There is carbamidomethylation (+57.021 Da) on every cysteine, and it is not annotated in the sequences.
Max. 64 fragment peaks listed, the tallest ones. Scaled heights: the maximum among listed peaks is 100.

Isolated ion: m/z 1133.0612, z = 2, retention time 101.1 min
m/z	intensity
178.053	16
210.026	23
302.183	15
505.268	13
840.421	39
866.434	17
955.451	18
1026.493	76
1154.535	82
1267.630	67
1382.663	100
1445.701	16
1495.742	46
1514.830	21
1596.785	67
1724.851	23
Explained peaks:
ion	m/z
y5	505.27
y8 +STF	840.42
y9 +D	955.45
y10 +A	1026.49
y11 +Q	1154.54
y12 +L	1267.63
y13 +D	1382.66
y14 +L	1495.74
y15 +T	1596.79
y16 +Q	1724.85
b8-NH3	866.43
Best candidate: GNLQQQTLDLQADSTFASTAR (99%)
Mods: none | Formula: C94H153N29O36 | Mass error: +2.0 ppm | Matched intensity: 86% | Organism: Pseudomonas aeruginosa

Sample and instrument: The material is from Pseudomonas aeruginosa PAO1. Conditions of this sample: strain: PAO1; material: cell lysate; medium: iron-starvation medium. The digest was prepared with trypsin. Instrument for these spectra: Q Exactive.